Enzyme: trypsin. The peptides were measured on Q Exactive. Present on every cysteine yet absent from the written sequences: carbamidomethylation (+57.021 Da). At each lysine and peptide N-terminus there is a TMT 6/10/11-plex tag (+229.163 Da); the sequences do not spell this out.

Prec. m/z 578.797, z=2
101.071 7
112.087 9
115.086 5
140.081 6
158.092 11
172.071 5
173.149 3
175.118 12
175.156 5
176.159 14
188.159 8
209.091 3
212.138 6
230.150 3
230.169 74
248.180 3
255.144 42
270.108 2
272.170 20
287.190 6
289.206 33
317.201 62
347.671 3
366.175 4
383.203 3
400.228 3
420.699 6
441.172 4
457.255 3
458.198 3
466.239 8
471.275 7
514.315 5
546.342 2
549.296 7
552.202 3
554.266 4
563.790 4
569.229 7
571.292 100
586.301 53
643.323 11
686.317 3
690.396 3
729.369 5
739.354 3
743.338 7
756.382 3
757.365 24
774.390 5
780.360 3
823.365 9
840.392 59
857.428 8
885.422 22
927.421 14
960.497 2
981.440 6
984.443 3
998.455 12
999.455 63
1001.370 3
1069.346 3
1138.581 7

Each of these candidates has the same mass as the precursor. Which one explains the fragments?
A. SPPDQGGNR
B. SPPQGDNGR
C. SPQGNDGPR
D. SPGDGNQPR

D, SPGDGNQPR. Ion matches (b and y): 5 for A, 5 for B, 7 for C and 14 for D.

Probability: 99%
Matched peaks: [(101.071, "imm. Q"), (112.087, "imm. R-NH3"), (158.092, "y1-NH3"), (172.071, "internal GN"), (175.118, "y1"), (230.169, "cleaved tag"), (255.144, "y2-NH3"), (270.108, "internal PGD"), (272.170, "y2"), (289.206, "a1"), (317.201, "b1"), (383.203, "y3-NH3"), (400.228, "y3"), (420.699, "y8²⁺"), (441.172, "internal PGDGN"), (471.275, "b3"), (554.266, "y5-NH3"), (569.229, "internal PGDGNQ"), (571.292, "y5"), (586.301, "b4"), (643.323, "b5"), (686.317, "y6"), (729.369, "a6"), (739.354, "b6-H2O"), (743.338, "y7"), (757.365, "b6"), (823.365, "y8-NH3"), (840.392, "y8"), (857.428, "a7"), (885.422, "b7")]